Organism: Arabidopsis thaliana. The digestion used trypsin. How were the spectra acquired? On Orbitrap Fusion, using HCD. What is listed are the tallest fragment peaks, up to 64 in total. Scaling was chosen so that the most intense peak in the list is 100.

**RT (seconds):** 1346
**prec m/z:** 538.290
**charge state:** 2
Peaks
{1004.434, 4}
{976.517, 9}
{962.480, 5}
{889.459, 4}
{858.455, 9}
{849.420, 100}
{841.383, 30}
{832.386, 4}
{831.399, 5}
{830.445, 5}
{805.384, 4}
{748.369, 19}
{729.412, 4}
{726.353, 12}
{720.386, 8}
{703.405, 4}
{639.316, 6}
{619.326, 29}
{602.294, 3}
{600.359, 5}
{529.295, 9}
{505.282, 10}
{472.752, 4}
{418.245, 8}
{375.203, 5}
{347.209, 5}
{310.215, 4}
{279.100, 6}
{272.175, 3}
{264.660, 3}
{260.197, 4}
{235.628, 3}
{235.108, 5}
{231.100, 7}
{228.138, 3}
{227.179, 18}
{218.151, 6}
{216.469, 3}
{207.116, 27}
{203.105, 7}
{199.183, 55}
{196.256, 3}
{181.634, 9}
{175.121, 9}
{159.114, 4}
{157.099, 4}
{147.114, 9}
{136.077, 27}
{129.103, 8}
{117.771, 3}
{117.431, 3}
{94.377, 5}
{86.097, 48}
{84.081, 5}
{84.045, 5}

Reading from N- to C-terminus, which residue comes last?
R, arginine.

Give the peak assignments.
y1 at 175.121; y3 at 347.209; y4 at 418.245; y5 at 505.282; y6 at 619.326; y7 at 748.369; y8 at 849.420; b2 at 227.179; y6-NH3 at 602.294; y8-H2O at 831.399; y8-NH3 at 832.386; y9-H2O²⁺ at 472.752; b3-H2O at 310.215; a2 at 199.183; precursor-H2O²⁺ at 529.295; int TE-CO at 203.105; int TE at 231.100; imm(E-H2O) at 84.045; imm(L/I) at 86.097

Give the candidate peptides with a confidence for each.
* LITENSAATR (confidence 0.99)

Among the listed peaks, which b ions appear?
b2.

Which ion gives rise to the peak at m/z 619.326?
Ion y6 is the peak at m/z 619.326: the last 6 residues (NSAATR), charge 1+.